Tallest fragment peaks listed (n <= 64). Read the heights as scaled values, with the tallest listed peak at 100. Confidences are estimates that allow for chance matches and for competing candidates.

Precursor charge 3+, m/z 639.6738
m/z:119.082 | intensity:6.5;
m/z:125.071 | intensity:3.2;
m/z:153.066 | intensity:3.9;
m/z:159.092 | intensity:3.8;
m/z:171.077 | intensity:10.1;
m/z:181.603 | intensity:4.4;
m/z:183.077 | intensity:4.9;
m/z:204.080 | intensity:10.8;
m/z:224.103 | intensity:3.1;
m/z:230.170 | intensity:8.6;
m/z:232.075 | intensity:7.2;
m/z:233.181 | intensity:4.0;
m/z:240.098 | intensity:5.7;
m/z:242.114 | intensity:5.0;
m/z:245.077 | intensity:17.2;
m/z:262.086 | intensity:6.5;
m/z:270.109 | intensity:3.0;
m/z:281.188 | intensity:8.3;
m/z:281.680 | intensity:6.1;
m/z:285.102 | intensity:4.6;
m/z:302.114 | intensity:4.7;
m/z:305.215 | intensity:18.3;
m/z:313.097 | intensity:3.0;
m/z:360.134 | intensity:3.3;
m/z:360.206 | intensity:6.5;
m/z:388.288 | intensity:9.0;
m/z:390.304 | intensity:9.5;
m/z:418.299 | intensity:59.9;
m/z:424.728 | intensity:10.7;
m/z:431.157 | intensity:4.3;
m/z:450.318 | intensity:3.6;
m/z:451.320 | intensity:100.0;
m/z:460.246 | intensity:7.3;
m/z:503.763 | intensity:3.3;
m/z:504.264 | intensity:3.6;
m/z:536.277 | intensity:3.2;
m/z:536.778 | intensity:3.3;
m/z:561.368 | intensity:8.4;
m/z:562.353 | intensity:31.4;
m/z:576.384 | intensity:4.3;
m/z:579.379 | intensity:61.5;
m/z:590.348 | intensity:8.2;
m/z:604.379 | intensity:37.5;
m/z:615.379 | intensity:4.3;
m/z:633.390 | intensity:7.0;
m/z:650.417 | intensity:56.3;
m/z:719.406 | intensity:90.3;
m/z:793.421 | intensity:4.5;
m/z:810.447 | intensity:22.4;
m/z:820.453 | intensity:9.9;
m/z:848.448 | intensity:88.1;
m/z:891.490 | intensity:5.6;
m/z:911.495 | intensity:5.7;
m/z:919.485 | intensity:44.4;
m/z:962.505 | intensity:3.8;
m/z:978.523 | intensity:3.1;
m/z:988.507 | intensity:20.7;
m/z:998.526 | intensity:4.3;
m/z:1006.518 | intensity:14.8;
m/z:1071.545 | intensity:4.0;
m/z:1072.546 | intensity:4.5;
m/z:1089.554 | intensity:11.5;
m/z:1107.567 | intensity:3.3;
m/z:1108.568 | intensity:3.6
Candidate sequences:
#1 [TMTpro]-LWDEASTC[Carbamidomethyl]AQK[TMTpro] (confidence 99%)
Formula: C71[13C]14H135N17[15N]4O26S
Theoretical neutral mass: 1915.9959 Da
Precursor mass error: +1.9 ppm
Intensity explained: 84%
Source protein: Cell division cycle protein 23 homolog (Cdc23, Q8BGZ4)
Species: Mus musculus
Precursor neutral mass: 1916.000 Da
Order taken from the database: none
Annotation: {"immonium W": 159.092, "internal-C[Carbamidomethyl]A-CO": 204.080, "internal-C[Carbamidomethyl]A": 232.075, "internal-DE": 245.077, "internal-TC[Carbamidomethyl]": 262.086, "y2-NH3++": 281.680, "internal-WD": 302.114, "tag ion": 305.215, "internal-C[Carbamidomethyl]AQ": 360.134, "a1": 390.304, "b1": 418.299, "internal-WDE": 431.157, "y1": 451.320, "y2-H2O": 561.368, "y2-NH3": 562.353, "a2": 576.384, "y2": 579.379, "b2": 604.379, "y3-NH3": 633.390, "y3": 650.417, "b3": 719.406, "y4-NH3": 793.421, "y4": 810.447, "a4": 820.453, "b4": 848.448, "a5": 891.490, "y5": 911.495, "b5": 919.485, "a6": 978.523, "b6-H2O": 988.507, "y6": 998.526, "b6": 1006.518, "b7-H2O": 1089.554, "b7": 1107.567, "b7 13C": 1108.568}

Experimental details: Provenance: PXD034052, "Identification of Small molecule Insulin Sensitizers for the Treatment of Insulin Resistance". Sample: Mus musculus. The sample: multiplex: pooled TMTpro-16plex channels of mixed experimental conditions. Proteolytic enzyme: trypsin. Tandem mass spectra were obtained on Orbitrap Eclipse by means of HCD fragmentation.